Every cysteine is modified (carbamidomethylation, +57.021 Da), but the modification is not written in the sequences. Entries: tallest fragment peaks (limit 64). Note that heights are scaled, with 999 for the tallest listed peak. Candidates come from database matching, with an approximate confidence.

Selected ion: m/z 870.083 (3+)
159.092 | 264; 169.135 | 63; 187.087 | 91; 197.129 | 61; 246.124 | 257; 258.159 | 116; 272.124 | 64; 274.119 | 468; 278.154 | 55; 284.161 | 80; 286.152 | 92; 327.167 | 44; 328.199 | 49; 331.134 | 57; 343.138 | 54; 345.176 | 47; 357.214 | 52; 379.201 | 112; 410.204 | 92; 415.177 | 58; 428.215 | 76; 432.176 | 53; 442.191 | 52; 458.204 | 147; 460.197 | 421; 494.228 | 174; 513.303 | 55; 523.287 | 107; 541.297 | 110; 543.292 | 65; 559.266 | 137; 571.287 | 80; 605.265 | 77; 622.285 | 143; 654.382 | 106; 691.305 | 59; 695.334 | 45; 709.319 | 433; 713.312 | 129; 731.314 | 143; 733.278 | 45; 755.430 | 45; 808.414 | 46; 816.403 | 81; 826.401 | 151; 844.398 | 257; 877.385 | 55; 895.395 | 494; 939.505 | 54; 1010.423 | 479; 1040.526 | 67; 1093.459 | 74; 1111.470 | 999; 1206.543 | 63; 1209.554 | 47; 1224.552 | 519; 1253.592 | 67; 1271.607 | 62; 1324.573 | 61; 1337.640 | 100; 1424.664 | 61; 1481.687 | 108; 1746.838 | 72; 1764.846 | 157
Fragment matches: 278.154 = y2 +MK | 379.201 = y3 +T | 494.228 = y4 +D | 622.285 = y5 +Q | 709.319 = y6 +S | 895.395 = y7 +W | 1010.423 = y8 +D | 1111.470 = y9 +T | 1224.552 = y10 +L | 1337.640 = y11 +L | 1424.664 = y12 +S | 1481.687 = y13 +G | 1764.846 = y16 +PVS | 274.119 = b2 +SW | 460.197 = b3 +W | 559.266 = b4 +V | 731.314 = b6 +GD | 844.398 = b7 +I | 1040.526 = b9 +PV | 1271.607 = b12 +SGS | 605.265 = y5-NH3 | 691.305 = y6-H2O | 877.385 = y7-H2O | 1093.459 = y9-H2O | 1206.543 = y10-H2O | 1746.838 = y16-H2O | 442.191 = b3-H2O | 1253.592 = b12-H2O | 246.124 = a2 | 816.403 = a7 | 169.135 = int(PV-CO) | 197.129 = int(PV) | 272.124 = int(VGD) | 284.161 = int(PVS) | 345.176 = int(SGSL) | 428.215 = int(PVSGS) | 458.204 = int(WVGD) | 541.297 = int(PVSGSL) | 159.092 = imm. W
Suggested sequence: SWWVGDIPVSGSLLTDWSQDTMK
ID confidence: 99%
Other contenders: none
Modified residues: none
Molecular formula: C118H174N28O37S
Matched intensity: 80%
Bonds covered: 18 of 22
Neutral mass: 2607.227 Da

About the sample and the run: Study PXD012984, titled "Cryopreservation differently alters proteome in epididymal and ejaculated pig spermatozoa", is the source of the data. In terms of species, the sample is from Sus scrofa domesticus. Peptides were generated by digestion with trypsin. Mass spectrometer: TripleTOF 5600.